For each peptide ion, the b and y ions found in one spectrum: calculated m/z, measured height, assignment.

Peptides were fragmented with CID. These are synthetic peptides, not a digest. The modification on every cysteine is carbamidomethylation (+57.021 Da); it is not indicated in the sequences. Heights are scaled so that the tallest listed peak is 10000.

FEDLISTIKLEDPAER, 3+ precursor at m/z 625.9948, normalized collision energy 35
```
277.118	900 b2
392.145	800 b3
472.251	2400 y4
479.254	400 y8++
505.229	600 b4
535.796	400 y9++
580.832	100 b10++
586.320	600 y10++
587.278	600 y5
618.313	500 b5
645.353	200 b11++
686.378	2000 y12++
702.866	600 b12++
705.345	100 b6
716.321	500 y6
742.920	1100 y13++
786.911	500 b14++
800.433	10000 y14++
829.405	700 y7
864.954	1100 y15++
919.477	100 b8
957.500	100 y8
```

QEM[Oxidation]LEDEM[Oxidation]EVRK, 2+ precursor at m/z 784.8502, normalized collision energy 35
```
258.108	300 b2
303.214	1801 y2
402.282	1500 y3
405.144	600 b3
518.228	300 b4
531.325	600 y4
647.271	1300 b5
656.300	3301 y10++
678.360	2300 y5
711.797	10000 b11++
720.821	7202 y11++
762.297	4199 b6
807.403	8301 y6
891.340	500 b7
922.430	4199 y7
1038.375	200 b8
1051.472	2200 y8
1164.557	1500 y9
1167.418	800 b9
1266.486	700 b10
1311.592	700 y10
1422.588	200 b11
```

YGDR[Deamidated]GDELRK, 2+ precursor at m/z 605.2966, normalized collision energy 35
```
221.092	200 b2
303.214	300 y2
336.119	1801 b3
359.198	400 y6++
416.298	3000 y3
437.741	3301 y7++
493.204	300 b4
495.254	1000 y8++
523.765	600 y9++
532.244	200 b9++
545.341	2800 y4
660.367	500 y5
665.253	800 b6
717.389	10000 y6
794.295	200 b7
874.474	400 y7
1046.522	300 y9
1063.480	400 b9
```

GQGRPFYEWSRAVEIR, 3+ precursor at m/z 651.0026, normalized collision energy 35
```
288.203	2300 y2
399.210	200 b4
508.785	1200 y8++
587.351	200 y5
643.331	300 b6
682.828	200 b11++
718.347	100 b12++
767.881	400 b13++
776.899	1300 y12++
832.402	10000 b14++
888.944	700 b15++
935.437	600 b8
```

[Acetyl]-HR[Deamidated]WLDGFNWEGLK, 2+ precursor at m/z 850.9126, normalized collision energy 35
```
317.218	200 y3
337.162	1899 b2
373.695	300 y6++
446.261	700 y4
447.229	400 y7++
478.225	800 b7++
523.241	2100 b3
632.340	2600 y5
636.325	1801 b4
682.835	600 y11++
692.807	600 b10++
721.318	500 b11++
746.383	2900 y6
751.352	7202 b5
761.378	1500 y12++
777.860	800 b12++
808.374	2600 b6
893.452	500 y7
950.473	7598 y8
955.442	1300 b7
1065.500	7798 y9
1069.485	1400 b8
1178.584	5098 y10
1255.564	600 b9
1364.663	10000 y11
1384.607	1100 b10
1441.628	1100 b11
1521.749	1500 y12
1554.712	1100 b12
```